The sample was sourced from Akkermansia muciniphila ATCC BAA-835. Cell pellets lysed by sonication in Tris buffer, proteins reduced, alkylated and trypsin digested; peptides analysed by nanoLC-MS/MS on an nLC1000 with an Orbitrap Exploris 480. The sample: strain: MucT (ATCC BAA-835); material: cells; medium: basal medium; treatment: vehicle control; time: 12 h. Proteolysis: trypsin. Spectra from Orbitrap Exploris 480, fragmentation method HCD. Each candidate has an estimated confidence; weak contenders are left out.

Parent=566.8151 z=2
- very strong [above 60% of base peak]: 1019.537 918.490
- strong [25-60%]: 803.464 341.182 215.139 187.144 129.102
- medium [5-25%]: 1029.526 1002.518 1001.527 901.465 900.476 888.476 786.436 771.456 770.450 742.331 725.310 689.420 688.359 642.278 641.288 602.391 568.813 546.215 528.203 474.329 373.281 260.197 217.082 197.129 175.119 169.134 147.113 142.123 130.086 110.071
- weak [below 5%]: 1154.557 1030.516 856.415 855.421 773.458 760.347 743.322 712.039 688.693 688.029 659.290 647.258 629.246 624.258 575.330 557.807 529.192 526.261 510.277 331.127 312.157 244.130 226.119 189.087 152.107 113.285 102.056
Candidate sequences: {"ITDNSQTILK": "very strong, 98%"}
Formula: C48H85N13O18 | Mass error: +1.8 ppm | Intensity explained: 72% | Bonds covered: 9 of 9 | Taxon: Akkermansia muciniphila | Residues whose order the peaks leave open: none
Fragment matches:
129.102	y1-H2O
130.086	y1-NH3
147.113	y1
187.144	a2
189.087	internal-TD-CO
197.129	b2-H2O
215.139	b2
217.082	internal-TD
260.197	y2
312.157	b3-H2O
331.127	internal-TDN
373.281	y3
474.329	y4
510.277	y9++
557.807	parent-H2O++
602.391	y5
641.288	b6-H2O
642.278	b6-NH3
689.420	y6
742.331	b7-H2O
743.322	b7-NH3
760.347	b7
786.436	y7-NH3
803.464	y7
855.421	b8-H2O
900.476	y8-H2O
901.465	y8-NH3
918.490	y8
1001.527	y9-H2O
1002.518	y9-NH3
1019.537	y9